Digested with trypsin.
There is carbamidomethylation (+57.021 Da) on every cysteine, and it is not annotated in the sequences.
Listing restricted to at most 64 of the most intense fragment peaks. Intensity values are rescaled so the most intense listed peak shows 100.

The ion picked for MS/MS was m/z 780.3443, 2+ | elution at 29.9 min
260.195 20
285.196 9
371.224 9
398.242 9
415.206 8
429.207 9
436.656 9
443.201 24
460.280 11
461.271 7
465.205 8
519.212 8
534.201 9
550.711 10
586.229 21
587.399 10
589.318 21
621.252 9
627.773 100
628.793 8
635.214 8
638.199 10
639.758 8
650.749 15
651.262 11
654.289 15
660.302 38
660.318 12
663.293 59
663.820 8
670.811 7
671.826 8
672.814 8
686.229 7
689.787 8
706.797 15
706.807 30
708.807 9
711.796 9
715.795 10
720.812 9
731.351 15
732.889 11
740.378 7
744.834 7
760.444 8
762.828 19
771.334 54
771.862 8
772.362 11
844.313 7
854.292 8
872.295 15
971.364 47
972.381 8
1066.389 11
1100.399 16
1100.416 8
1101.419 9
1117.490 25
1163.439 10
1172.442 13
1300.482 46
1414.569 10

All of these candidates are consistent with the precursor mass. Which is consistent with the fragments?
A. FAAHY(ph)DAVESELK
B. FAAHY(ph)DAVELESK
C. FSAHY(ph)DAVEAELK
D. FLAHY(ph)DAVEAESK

C

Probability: 99%
Labelled peaks:
260.195	y2
371.224	y3-H2O
415.206	a4
436.656	b7(2+)
443.201	b4
460.280	y4
550.711	b9(2+)
586.229	b10(2+)
589.318	y5
627.773	y10(2+)
650.749	b11(2+)
654.289	y11-H2O(2+)
663.293	y11(2+)
686.229	b5
706.807	y12(2+)
731.351	precursor-H3PO4(2+)
771.334	precursor-H2O(2+)
854.292	b7-H2O
872.295	b7
971.364	b8
1100.416	b9
1101.419	b9 iso1
1117.490	y9
1300.482	b11